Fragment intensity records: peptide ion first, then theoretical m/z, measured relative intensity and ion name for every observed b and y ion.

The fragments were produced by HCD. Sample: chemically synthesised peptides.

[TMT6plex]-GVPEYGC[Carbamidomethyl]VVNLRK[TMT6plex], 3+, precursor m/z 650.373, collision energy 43
1563.851,"0.04"(y11) 1337.756,"0.06"(y9) 1174.693,"0.10"(y8) 1117.671,"0.04"(y7) 1091.539,"0.05"(b8)
992.471,"0.11"(b7) 957.641,"0.04"(y6) 832.440,"0.18"(b6) 831.964,"0.03"(y12++) 787.422,"0.02"(b12++)
782.429,"0.46"(y11++) 775.419,"0.09"(b5) 759.504,"0.05"(y4) 733.903,"0.06"(y10++) 669.382,"0.16"(y9++)
645.461,"0.02"(y3) 612.355,"0.48"(b4) 587.850,"0.06"(y8++) 559.339,"0.02"(y7++) 532.377,"0.03"(y2)
483.313,"0.02"(b3) 479.324,"0.02"(y6++) 429.790,"0.02"(y5++) 386.260,"0.88"(b2) 380.256,"0.02"(y4++)
376.276,"0.59"(y1) 323.234,"0.03"(y3++) 287.192,"1.00"(b1)

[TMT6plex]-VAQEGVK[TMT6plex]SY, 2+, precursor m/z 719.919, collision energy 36
1110.599,"1.00"(y8) 1039.562,"0.33"(y7) 911.504,"0.45"(y6) 813.467,"0.46"(b6) 782.461,"0.72"(y5)
725.440,"0.16"(y4) 714.398,"0.53"(b5) 657.377,"0.52"(b4) 629.382,"0.44"(b8++) 626.371,"0.60"(y3)
585.866,"0.42"(b7++) 528.334,"0.43"(b3) 400.276,"0.51"(b2) 329.239,"0.86"(b1)

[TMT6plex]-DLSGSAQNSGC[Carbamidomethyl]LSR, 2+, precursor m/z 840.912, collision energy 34
1506.706,"0.09"(b13) 1336.627,"0.62"(y13) 1306.589,"0.14"(b11) 1223.543,"0.45"(y12) 1146.559,"0.10"(b10)
1136.511,"0.29"(y11) 1089.537,"0.12"(b9) 1079.490,"0.12"(y10) 1002.505,"0.17"(b8) 992.458,"0.17"(y9)
921.421,"0.17"(y8) 888.462,"0.33"(b7) 793.362,"0.11"(y7) 760.404,"0.28"(b6) 689.367,"0.24"(b5)
679.319,"0.09"(y6) 602.335,"0.21"(b4) 592.287,"0.13"(y5) 545.313,"0.38"(b3) 458.281,"0.41"(b2)
375.235,"0.08"(y3) 345.197,"1.00"(b1) 262.151,"0.08"(y2) 175.119,"0.37"(y1)

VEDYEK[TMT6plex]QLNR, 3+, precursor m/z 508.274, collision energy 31
712.373,"0.55"(y9++) 647.851,"1.00"(y8++) 590.338,"0.30"(y7++) 530.305,"0.05"(y4) 444.285,"0.12"(y5++)
402.246,"0.04"(y3) 344.145,"0.05"(b3) 289.162,"0.03"(y2) 229.118,"0.13"(b2) 175.119,"0.08"(y1)

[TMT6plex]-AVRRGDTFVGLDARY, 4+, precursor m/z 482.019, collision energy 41
793.420,"0.02"(y7) 694.352,"0.17"(y6) 644.870,"0.04"(b10++) 637.330,"0.03"(y5) 616.359,"0.02"(b9++)
566.825,"0.07"(b8++) 524.246,"0.17"(y4) 506.286,"0.02"(b12+++) 493.291,"0.07"(b7++) 442.767,"0.16"(b6++)
430.249,"0.03"(b10+++) 411.242,"0.03"(b9+++) 409.219,"0.49"(y3) 400.276,"0.01"(b2) 385.253,"0.02"(b5++)
378.219,"0.07"(b8+++) 356.743,"0.06"(b4++) 338.182,"0.03"(y2) 329.196,"0.11"(b7+++) 301.207,"0.03"(b1)
295.514,"1.00"(b6+++) 278.692,"0.01"(b3++) 257.171,"0.01"(b5+++) 238.164,"0.02"(b4+++) 182.081,"0.01"(y1)

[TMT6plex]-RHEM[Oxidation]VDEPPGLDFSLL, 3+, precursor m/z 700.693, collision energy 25
1142.546,"0.04"(b7) 1013.504,"0.04"(b6) 984.988,"0.09"(b15++) 958.524,"0.02"(y9) 928.446,"0.49"(b14++)
884.930,"0.28"(b13++) 811.396,"1.00"(b12++) 753.882,"0.69"(b11++) 697.340,"0.36"(b10++) 620.303,"0.14"(b8++)
571.777,"0.21"(b7++) 507.255,"0.05"(b6++) 479.286,"0.01"(y4) 332.218,"0.04"(y3) 245.186,"0.16"(y2)
132.102,"0.02"(y1)

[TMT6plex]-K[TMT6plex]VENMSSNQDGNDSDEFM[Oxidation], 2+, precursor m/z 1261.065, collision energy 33
1591.815,"0.14"(b10) 1476.788,"0.12"(b9) 1348.729,"0.19"(b8) 1234.687,"0.12"(b7) 1178.542,"0.21"(b17++)
1147.655,"0.24"(b6) 1105.008,"0.47"(b16++) 1060.623,"0.24"(b5) 1040.486,"0.71"(b15++) 982.973,"0.13"(b14++)
939.457,"0.69"(b13++) 930.315,"0.05"(y8) 929.582,"0.23"(b4) 881.943,"0.20"(b12++) 824.922,"0.07"(b11++)
815.539,"0.27"(b3) 796.411,"1.00"(b10++) 759.250,"0.03"(y6) 738.898,"0.20"(b9++) 686.497,"0.17"(b2)
644.223,"0.06"(y5) 587.428,"0.38"(b1) 557.191,"0.04"(y4) 313.122,"0.51"(y2) 166.053,"0.26"(y1)